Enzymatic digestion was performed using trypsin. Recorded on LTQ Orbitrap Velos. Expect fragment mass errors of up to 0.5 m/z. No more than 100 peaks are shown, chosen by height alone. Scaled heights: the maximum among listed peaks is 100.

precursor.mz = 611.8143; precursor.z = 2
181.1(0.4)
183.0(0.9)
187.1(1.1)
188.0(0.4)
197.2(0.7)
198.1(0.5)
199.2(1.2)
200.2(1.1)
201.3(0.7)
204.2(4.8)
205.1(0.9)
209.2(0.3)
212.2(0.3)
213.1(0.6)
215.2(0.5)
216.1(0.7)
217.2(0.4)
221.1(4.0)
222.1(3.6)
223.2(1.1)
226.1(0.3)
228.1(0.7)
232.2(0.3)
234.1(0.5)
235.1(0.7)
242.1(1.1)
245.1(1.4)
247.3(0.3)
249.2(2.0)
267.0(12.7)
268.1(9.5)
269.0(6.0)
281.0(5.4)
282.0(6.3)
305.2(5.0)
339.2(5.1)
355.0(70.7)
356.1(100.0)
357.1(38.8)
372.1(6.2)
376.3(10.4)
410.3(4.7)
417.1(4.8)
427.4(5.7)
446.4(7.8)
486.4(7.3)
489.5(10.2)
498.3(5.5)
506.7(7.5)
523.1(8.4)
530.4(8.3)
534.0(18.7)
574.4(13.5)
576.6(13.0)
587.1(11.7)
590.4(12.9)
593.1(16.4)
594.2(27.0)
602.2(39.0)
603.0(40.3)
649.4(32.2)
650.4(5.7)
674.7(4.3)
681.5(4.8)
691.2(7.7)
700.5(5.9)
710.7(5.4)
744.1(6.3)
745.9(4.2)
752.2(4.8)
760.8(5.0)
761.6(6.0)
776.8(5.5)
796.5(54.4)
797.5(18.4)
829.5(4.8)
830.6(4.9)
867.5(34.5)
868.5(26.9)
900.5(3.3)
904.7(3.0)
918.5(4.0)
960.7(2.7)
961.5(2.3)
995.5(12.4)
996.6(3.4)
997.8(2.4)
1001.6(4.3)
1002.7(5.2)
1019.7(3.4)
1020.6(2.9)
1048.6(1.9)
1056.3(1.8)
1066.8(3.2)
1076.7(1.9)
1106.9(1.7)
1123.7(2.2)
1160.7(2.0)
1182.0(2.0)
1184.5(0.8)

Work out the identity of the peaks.
204.2: y2
305.2: y3
376.3: y4
649.4: y6
796.5: y7
867.5: y8
995.5: y9
498.3: y9²⁺
534.0: y10²⁺
1123.7: y11
356.1: b4
427.4: b5
574.4: b6
918.5: b9
1019.7: b10
489.5: y9-H2O²⁺
339.2: b4-NH3
410.3: b5-NH3
829.5: b8-H2O
900.5: b9-H2O
1001.6: b10-H2O
603.0: parent-H2O²⁺
650.4: y6 iso1
797.5: y7 iso1
996.6: y9 iso1

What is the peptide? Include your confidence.
VGAQAFSWATGK
Chance of being right: 0.99

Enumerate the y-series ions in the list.
y2, y3, y4, y6, y7, y8, y9, y10 and y11.

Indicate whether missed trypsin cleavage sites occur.
No.

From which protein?
Rhodanese domain-containing protein (POPTR_013G128300, A0A2K1Y503, Populus trichocarpa), residues 601 to 612 (shared; other genes: 3).

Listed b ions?
b4, b5, b6, b9 and b10.